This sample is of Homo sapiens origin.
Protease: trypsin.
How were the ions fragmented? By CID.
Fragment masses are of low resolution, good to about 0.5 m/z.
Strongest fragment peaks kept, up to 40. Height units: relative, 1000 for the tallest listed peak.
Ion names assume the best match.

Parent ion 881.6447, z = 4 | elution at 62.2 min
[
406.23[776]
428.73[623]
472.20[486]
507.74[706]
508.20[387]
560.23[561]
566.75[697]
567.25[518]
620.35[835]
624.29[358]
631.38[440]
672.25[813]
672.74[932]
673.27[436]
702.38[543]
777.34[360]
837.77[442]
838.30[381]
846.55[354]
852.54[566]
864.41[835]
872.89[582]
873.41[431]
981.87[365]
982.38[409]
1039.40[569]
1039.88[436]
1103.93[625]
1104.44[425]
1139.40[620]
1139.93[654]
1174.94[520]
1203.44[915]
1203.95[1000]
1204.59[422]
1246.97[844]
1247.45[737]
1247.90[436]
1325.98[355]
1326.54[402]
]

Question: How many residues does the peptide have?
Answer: Residues: 32.

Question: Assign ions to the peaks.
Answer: 472.20 is y3; 981.87 is y17(2+); 1039.40 is y18(2+); 1103.93 is y19(2+); 1174.94 is y21(2+); 1203.44 is y22(2+); 1246.97 is y23(2+); 1325.98 is y25(2+); 406.23 is b1; 560.23 is b3; 631.38 is b4; 702.38 is b5; 1139.93 is b22(2+)

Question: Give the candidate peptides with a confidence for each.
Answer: (tmtpro)-TPGAATASASGAAEDGAC(cam)GC(cam)LPNPGTFEEC(cam)HR, 99%

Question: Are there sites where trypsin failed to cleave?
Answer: No, none.

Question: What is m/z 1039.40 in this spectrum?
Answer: The peak at m/z 1039.40 comes from y18(2+), that is, the last 18 residues (DGACGCLPNPGTFEECHR), charge 2+.

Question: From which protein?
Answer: Mitochondrial import receptor subunit TOM40 homolog (TOMM40, O96008), residues 57 to 88.